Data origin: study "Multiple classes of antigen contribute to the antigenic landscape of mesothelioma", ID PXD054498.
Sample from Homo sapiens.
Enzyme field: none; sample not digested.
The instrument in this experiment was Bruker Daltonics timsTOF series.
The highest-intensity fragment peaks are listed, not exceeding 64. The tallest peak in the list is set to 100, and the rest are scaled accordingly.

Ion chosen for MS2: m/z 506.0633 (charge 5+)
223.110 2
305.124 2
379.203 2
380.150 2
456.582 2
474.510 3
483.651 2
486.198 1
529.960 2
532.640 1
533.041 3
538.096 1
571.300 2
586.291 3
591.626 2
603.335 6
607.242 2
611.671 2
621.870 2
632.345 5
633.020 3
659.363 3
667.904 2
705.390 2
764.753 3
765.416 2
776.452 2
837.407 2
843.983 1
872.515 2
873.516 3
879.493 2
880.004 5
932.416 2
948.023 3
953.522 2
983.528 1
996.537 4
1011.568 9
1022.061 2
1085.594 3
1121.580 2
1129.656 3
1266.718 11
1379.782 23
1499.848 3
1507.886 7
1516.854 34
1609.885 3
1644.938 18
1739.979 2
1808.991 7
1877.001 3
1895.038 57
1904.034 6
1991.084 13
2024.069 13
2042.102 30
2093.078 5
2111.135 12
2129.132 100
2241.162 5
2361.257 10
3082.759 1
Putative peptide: FSYSFSYKHLKHERLRKYH (confidence 99%)
PTMs: none; Calculated mass: 2525.3080 Da; Precursor error: -11.0 ppm; Bond coverage: 10 of 18; Protein: ATP synthase F(0) complex subunit f, mitochondrial (ATP5MF, P56134); Residues: 76-94; Protein's organism: Homo sapiens; Precursor neutral mass: 2525.280 Da
Fragment ions: y(16) 2129.13 | y(14) 1895.04 | y(11) 1516.85 | y(15) 2042.10 | y(10) 1379.78 | y(12) 1644.94 | y(15)-18 2024.07 | y(16)-18 2111.14 | y(9) 1266.72 | y(18)-18 2361.26 | y(4) 603.34 | y(14)^3 632.35 | y(11)-17 1499.85 | y(14)^2 948.02 | y(14)-18 1877.00 | y(17)^3 764.75 | y(6) 872.52 | y(8)-17 1121.58 | b(3)-18 380.15 | y(7)-18 983.53